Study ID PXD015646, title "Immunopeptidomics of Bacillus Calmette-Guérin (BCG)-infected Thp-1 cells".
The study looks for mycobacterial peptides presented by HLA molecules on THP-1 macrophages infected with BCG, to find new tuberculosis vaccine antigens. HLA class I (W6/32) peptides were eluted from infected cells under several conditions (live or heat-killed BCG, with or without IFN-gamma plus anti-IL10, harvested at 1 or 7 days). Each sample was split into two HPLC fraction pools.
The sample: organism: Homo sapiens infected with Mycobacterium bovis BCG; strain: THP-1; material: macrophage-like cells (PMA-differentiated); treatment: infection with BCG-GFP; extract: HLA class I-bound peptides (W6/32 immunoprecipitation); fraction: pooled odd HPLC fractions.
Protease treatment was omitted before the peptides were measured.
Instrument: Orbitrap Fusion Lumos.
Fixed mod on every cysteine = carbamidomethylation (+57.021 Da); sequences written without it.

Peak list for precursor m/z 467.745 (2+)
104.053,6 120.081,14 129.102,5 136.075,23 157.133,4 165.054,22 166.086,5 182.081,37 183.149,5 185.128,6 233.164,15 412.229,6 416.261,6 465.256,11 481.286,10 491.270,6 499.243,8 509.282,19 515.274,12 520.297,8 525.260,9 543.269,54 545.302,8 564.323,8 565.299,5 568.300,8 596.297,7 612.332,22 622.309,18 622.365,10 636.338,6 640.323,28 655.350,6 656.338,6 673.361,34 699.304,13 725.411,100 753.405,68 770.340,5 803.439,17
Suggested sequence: MPRGTPLY (confidence 99%)
Modifications: none
Theoretical neutral mass: 933.4742 Da
Bond coverage: 4 of 7
Precursor neutral mass: 933.475 Da
Annotation:
104.053  Imm-M
136.075  Imm-Y
182.081  y1
412.229  int PRGT
509.282  int PRGTP
515.274  a5
525.260  b5-H2O
543.269  b5
622.309  b6-H2O
622.365  int PRGTPL
640.323  b6
725.411  a7
753.405  b7
803.439  y7